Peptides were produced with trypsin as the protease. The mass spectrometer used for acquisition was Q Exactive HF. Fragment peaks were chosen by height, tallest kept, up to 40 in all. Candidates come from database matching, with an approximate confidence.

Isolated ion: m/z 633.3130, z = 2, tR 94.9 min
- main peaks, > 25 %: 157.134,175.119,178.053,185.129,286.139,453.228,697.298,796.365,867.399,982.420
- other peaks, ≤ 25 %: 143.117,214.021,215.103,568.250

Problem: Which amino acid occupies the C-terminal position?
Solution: Arginine, i.e. R.

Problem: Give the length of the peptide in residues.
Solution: Peptide length = 11 residues.

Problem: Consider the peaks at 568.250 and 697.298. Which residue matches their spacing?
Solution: Delta = 129.048; match: glutamate (E) (residue mass 129.043).

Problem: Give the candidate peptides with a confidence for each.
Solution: LAVDAVEDMFR
Confidence: 0.99
Close rivals: nothing close

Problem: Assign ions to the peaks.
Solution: 157.134 (a2) | 175.119 (y1) | 185.129 (b2) | 215.103 (int(VD)) | 286.139 (int(AVD)) | 453.228 (y3) | 568.250 (y4) | 697.298 (y5) | 796.365 (y6) | 867.399 (y7) | 982.420 (y8)